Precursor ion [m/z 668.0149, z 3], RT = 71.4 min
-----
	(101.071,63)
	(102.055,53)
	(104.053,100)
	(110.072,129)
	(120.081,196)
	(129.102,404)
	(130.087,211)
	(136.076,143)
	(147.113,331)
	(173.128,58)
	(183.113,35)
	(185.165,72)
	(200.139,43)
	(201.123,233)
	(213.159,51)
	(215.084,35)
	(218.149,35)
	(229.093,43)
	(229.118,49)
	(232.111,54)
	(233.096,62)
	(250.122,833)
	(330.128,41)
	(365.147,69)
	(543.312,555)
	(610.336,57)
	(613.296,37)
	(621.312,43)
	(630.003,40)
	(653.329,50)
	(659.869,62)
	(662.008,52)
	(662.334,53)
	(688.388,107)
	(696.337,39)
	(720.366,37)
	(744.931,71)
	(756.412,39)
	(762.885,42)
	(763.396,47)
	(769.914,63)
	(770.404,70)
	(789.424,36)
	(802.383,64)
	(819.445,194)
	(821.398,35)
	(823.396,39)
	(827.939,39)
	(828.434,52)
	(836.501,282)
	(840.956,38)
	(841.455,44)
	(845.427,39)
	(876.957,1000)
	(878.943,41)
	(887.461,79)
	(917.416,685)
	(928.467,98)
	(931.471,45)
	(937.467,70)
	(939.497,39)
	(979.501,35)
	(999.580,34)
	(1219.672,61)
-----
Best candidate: DISCLNRDPARVVVVDCK
Confidence: very high
Modified residues: none | Elemental formula: C83H144N26O27S2 | Monoisotopic mass: 2001.0136 Da | Cleavages seen: 9 of 17 | Source protein: Mitochondrial import inner membrane translocase subunit TIM50 (Timm50, Q9D880) | Organism: Mus musculus | Measured neutral mass: 2001.023 Da
Annotated peaks:
m/z 147.113: y1
m/z 250.122: y2
m/z 365.147: y3
m/z 543.312: y10++
m/z 887.461: y16++
m/z 229.118: b2
m/z 802.383: b7
m/z 917.416: b8
m/z 621.312: b11++
m/z 720.366: b13++
m/z 769.914: b14++
m/z 819.445: b15++
m/z 876.957: b16++
m/z 928.467: b17++
m/z 129.102: y1-H2O
m/z 130.087: y1-NH3
m/z 232.111: y2-H2O
m/z 233.096: y2-NH3
m/z 878.943: y16-NH3++
m/z 201.123: a2
m/z 662.008: precursor-H2O+++
m/z 662.334: precursor-NH3+++

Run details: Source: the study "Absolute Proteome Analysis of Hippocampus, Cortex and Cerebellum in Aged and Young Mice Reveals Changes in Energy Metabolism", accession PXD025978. Species sampled: Mus musculus. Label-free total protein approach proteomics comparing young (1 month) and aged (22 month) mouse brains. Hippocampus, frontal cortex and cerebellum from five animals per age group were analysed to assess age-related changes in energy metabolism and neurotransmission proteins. Conditions of this sample: strain: C57BL/10J; extract: SDS lysate, MED FASP LysC and trypsin digest. Enzymatic digestion was performed using trypsin. Instrument used: Q Exactive HF. Fragmentation used: HCD.